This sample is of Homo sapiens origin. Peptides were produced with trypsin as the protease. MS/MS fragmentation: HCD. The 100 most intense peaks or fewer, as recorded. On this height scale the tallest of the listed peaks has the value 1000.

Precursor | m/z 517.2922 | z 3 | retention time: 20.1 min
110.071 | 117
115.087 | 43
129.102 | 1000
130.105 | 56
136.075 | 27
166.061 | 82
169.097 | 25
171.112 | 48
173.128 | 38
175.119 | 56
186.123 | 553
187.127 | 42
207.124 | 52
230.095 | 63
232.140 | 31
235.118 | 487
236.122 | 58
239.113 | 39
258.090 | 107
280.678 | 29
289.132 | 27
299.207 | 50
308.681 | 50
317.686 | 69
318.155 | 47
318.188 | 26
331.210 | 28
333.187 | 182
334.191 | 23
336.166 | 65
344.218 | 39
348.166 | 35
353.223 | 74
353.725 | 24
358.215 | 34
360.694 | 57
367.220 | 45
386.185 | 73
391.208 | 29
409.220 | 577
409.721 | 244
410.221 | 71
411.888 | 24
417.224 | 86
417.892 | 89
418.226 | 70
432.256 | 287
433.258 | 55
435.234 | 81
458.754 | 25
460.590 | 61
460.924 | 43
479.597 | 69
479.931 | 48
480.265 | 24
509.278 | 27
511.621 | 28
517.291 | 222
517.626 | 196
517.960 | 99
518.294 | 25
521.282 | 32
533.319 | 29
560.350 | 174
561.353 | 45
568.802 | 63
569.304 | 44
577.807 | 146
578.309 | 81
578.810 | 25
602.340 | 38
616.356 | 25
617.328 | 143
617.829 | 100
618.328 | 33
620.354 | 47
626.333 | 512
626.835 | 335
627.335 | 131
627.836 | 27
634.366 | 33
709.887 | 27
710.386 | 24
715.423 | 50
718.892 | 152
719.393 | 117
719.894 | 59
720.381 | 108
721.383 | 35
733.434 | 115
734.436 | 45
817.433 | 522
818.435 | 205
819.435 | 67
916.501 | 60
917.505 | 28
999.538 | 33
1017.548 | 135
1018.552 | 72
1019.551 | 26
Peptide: IGKPHTVPC[+57.0215]KVTGR, 99%
Modified residues: carbamidomethylation on C9; Elemental formula: C67H116N22O18S; Calculated monoisotopic mass: 1548.8559 Da; Error: -0.7 ppm; Protein: Small ribosomal subunit protein uS5 (RPS2, P15880); Position in protein: 174-187; Protein's organism: Homo sapiens; Observed mass: 1548.855 Da
Peaks accounted for: 175.119 is y1, 232.140 is y2, 333.187 is y3, 432.256 is y4, 560.350 is y5, 280.678 is y5^2, 720.381 is y6, 360.694 is y6^2, 817.433 is y7, 409.220 is y7^2, 916.501 is y8, 458.754 is y8^2, 1017.548 is y9, 509.278 is y9^2, 577.807 is y10^2, 626.333 is y11^2, 417.892 is y11^3, 460.590 is y12^3, 718.892 is y13^2, 479.597 is y13^3, 171.112 is b2, 299.207 is b3, 533.319 is b5, 634.366 is b6, 317.686 is b6^2, 733.434 is b7, 367.220 is b7^2, 999.538 is y9-H2O, 568.802 is y10-H2O^2, 617.328 is y11-H2O^2, 709.887 is y13-H2O^2, 616.356 is b6-H2O, 308.681 is b6-H2O^2, 715.423 is b7-H2O, 358.215 is b7-H2O^2, 511.621 is precursor-NH3^3, 517.291 is precursor^3, 186.123 is internal GK, 207.124 is internal PH-CO, 230.095 is internal PC[+57.0215]-CO, 235.118 is internal PH, 239.113 is internal HT, 258.090 is internal PC[+57.0215], 289.132 is internal C[+57.0215]K, 318.155 is internal PHT-H2O, 336.166 is internal PHT, 386.185 is internal PC[+57.0215]K, 435.234 is internal PHTV, 110.071 is imm. H, 187.127 is internal GK isotope, 236.122 is internal PH isotope, 318.188 is b6^2 isotope, 334.191 is y3 isotope, 409.721 is y7^2 isotope, 410.221 is y7^2 2nd isotope, 418.226 is y11^3 isotope, 433.258 is y4 isotope, 460.924 is y12^3 isotope, 479.931 is y13^3 isotope, 480.265 is y13^3 2nd isotope, 517.626 is precursor^3 isotope, 517.960 is precursor^3 2nd isotope, 518.294 is precursor^3 3rd isotope, 561.353 is y5 isotope, 569.304 is y10-H2O^2 isotope, 578.309 is y10^2 isotope, 578.810 is y10^2 2nd isotope, 617.829 is y11-H2O^2 isotope, 618.328 is y11-H2O^2 2nd isotope, 626.835 is y11^2 isotope, 627.335 is y11^2 2nd isotope, 627.836 is y11^2 3rd isotope, 710.386 is y13-H2O^2 isotope, 719.393 is y13^2 isotope, 719.894 is y13^2 2nd isotope, 721.383 is y6 isotope, 734.436 is b7 isotope, 818.435 is y7 isotope, 819.435 is y7 2nd isotope, 917.505 is y8 isotope, 1018.552 is y9 isotope, 1019.551 is y9 2nd isotope